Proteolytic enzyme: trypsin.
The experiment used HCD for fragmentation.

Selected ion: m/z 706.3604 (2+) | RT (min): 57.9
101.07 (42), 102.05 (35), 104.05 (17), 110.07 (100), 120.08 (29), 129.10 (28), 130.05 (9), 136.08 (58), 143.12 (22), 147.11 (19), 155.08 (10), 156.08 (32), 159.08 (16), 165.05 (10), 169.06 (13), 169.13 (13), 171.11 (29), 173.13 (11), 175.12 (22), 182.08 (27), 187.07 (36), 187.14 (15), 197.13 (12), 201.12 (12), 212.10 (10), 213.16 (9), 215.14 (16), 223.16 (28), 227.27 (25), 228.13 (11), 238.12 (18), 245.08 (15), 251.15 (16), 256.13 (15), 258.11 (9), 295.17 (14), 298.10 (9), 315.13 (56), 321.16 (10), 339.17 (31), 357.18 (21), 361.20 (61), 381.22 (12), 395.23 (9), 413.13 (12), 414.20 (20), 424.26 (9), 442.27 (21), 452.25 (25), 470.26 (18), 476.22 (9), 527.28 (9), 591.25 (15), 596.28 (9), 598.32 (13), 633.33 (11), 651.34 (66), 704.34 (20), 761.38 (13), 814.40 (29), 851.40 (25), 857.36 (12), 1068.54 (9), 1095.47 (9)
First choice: GEQVLAYPGTTLY
Probability: 0.99
Calculated monoisotopic mass: 1410.7031 Da
Explained intensity: 42%
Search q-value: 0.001
Residues whose order the peaks leave open: G1-E2, P8-T11
Identified fragments: y_1 at 182.08 | y_2 at 295.17 | y_6 at 651.34 | y_7 at 814.40 | b_2 at 187.07 | b_3 at 315.13 | b_4 at 414.20 | b_5 at 527.28 | b_6 at 598.32 | b_7 at 761.38 | y_6-18 at 633.33 | b_2-18 at 169.06 | b_3-17 at 298.10 | a_2 at 159.08 | internal PGT-18 at 238.12 | internal PGT at 256.13 | internal EQV-18 at 339.17 | internal EQV at 357.18 | internal EQVL at 470.26 | immonium Q at 101.07 | immonium E at 102.05 | immonium Y at 136.08